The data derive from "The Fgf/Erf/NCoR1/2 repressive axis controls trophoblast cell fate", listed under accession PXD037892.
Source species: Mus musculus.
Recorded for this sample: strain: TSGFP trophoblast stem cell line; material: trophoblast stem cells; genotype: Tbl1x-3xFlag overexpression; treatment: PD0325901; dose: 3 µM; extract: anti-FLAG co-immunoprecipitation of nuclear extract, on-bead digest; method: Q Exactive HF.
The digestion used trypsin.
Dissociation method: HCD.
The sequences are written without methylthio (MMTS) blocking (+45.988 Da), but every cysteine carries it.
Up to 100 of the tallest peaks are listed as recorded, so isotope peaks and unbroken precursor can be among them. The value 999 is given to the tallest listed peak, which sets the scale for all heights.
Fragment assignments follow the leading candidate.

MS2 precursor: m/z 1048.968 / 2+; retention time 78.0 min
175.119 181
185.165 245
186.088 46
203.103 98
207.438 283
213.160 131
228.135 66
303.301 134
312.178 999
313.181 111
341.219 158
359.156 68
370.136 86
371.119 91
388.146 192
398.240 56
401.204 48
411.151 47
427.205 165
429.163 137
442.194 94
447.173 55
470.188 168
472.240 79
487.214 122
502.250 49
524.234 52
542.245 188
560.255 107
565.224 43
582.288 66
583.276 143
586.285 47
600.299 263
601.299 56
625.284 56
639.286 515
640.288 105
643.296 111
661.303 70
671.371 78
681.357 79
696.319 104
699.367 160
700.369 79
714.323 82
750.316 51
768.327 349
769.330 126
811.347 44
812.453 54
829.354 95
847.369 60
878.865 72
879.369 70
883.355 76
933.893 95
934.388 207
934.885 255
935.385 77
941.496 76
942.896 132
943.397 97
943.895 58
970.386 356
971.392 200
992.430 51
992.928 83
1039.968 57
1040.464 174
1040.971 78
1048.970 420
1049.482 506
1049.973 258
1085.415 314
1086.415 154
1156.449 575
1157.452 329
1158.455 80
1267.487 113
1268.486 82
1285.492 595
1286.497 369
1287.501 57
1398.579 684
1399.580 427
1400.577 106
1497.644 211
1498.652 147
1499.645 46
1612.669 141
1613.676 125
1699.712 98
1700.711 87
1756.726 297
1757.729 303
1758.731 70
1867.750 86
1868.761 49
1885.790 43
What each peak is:
175.119 → y1 +R
312.178 → y2 +H
427.205 → y3 +D
639.286 → y5 +PD
768.327 → y6 +E
883.355 → y7 +D
970.386 → y8 +S
1085.415 → y9 +D
1156.449 → y10 +A
1285.492 → y11 +E
1398.579 → y12 +L
1497.644 → y13 +V
1612.669 → y14 +D
1699.712 → y15 +S
1756.726 → y16 +G
878.865 → y16 2+
942.896 → y17 2+ +Q
992.430 → y18 2+ +V
213.160 → b2 +IV
341.219 → b3 +Q
398.240 → b4 +G
600.299 → b6 +SD
699.367 → b7 +V
812.453 → b8 +L
941.496 → b9 +E
750.316 → y6-H2O
1267.487 → y11-H2O
1867.750 → y17-NH3
933.893 → y17-H2O 2+
934.388 → y17-NH3 2+
582.288 → b6-H2O
583.276 → b6-NH3
681.357 → b7-H2O
185.165 → a2
671.371 → a7
1039.968 → precursor-H2O 2+
1040.464 → precursor-NH3 2+
1048.970 → precursor 2+
186.088 → internal-QG
228.135 → internal-VQ
359.156 → internal-GSDV
388.146 → internal-QGSD
429.163 → internal-SDEP
313.181 → y2 M+1
601.299 → b6 M+1
640.288 → y5 M+1
700.369 → b7 M+1
769.330 → y6 M+1
879.369 → y16 2+ M+1
934.885 → y17-NH3 2+ M+1
935.385 → y17-NH3 2+ M+2
943.397 → y17 2+ M+1
943.895 → y17 2+ M+2
971.392 → y8 M+1
992.928 → y18 2+ M+1
1040.971 → precursor-NH3 2+ M+1
1086.415 → y9 M+1
1157.452 → y10 M+1
1158.455 → y10 M+2
1268.486 → y11-H2O M+1
1286.497 → y11 M+1
1287.501 → y11 M+2
1399.580 → y12 M+1
1400.577 → y12 M+2
1498.652 → y13 M+1
1499.645 → y13 M+2
1613.676 → y14 M+1
1700.711 → y15 M+1
1757.729 → y16 M+1
1758.731 → y16 M+2
1868.761 → y17-NH3 M+1
Rank 1: IVQGSDVLEADSDEPDDHR (very high, 99%)
Monoisotopic mass: 2095.9294 Da | Matched intensity: 80% | Protein match: Probable helicase senataxin (Setx, A2AKX3) | Residues the ladder does not order: P15-D16